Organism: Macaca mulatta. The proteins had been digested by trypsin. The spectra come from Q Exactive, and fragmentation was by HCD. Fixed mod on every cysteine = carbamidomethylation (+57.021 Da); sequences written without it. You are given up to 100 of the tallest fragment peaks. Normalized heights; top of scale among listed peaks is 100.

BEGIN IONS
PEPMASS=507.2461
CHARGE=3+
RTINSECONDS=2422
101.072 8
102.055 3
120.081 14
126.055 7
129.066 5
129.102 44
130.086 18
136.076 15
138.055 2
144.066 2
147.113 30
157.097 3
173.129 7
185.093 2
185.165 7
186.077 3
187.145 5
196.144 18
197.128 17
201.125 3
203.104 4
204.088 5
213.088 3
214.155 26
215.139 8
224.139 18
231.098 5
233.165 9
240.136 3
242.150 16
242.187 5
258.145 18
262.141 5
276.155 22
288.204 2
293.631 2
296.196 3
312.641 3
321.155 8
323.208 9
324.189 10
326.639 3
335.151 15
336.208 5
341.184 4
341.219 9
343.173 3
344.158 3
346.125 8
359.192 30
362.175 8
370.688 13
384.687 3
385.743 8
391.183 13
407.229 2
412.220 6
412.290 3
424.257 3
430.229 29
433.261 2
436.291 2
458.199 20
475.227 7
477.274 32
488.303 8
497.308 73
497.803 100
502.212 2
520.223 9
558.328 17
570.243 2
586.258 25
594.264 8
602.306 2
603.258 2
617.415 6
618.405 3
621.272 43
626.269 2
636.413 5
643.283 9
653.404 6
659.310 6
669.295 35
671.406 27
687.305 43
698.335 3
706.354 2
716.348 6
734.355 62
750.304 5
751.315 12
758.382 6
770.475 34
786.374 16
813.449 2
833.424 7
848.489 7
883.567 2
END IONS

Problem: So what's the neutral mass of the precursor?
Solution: (m/z − 1.00728) × 3 = 1518.716 Da.

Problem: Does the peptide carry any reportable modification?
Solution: No.

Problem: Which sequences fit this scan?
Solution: DRADQTVLTEDEK
Est. probability: 99%
Other contenders: none

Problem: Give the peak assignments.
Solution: 147.113 y1 | 276.155 y2 | 391.183 y3 | 520.223 y4 | 621.272 y5 | 734.355 y6 | 833.424 y7 | 343.173 b3 | 458.199 b4 | 586.258 b5 | 293.631 b5++ | 687.305 b6 | 344.158 b6++ | 786.374 b7 | 129.102 y1-H2O | 130.086 y1-NH3 | 258.145 y2-H2O | 502.212 y4-H2O | 603.258 y5-H2O | 716.348 y6-H2O | 669.295 b6-H2O | 335.151 b6-H2O++ | 384.687 b7-H2O++ | 659.310 a6 | 758.382 a7 | 346.125 internal TED | 101.072 Imm-Q | 102.055 Imm-E
Apparently also in the isolation window: QLVLKAPDK (2+), giving 242.150 b2 | 262.141 y2 | 341.219 b3 | 359.192 y3 | 430.229 y4 | 558.328 y5 | 671.406 y6 | 770.475 y7 | 883.567 y8